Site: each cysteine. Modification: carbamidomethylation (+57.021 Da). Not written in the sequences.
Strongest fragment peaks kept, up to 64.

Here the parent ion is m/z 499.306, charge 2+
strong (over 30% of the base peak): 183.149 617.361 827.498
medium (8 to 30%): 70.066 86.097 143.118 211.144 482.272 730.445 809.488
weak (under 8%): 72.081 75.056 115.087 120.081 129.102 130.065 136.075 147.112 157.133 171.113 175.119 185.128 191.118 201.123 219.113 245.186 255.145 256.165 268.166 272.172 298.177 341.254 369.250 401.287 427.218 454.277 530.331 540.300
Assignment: GIPLSEILR [very high, 99%]
Formula: C45H80N12O13
Calculated monoisotopic mass: 996.5968 Da
Observed mass: 996.597 Da
Order taken from the database: G1-I2
Fragment annotation: 175.119: y1, 401.287: y3, 530.331: y4, 617.361: y5, 730.445: y6, 827.498: y7, 171.113: b2, 268.166: b3, 809.488: y7-H2O, 143.118: a2, 183.149: internal IP-CO, 201.123: internal LS, 211.144: internal IP, 298.177: internal PLS, 427.218: internal PLSE, 540.300: internal PLSEI, 70.066: P immonium, 86.097: L/I immonium

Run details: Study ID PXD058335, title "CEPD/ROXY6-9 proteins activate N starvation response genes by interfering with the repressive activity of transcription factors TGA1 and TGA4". Sample origin: Arabidopsis thaliana. Recorded for this sample: strain: Col-0; material: root; treatment: biotin 150 µM, 1 h; extract: streptavidin pull-down of biotinylated proteins. The digestion used trypsin. Source instrument: Q Exactive HF. Processing: isotope clusters collapsed and converted to charge 1; other peaks left as measured.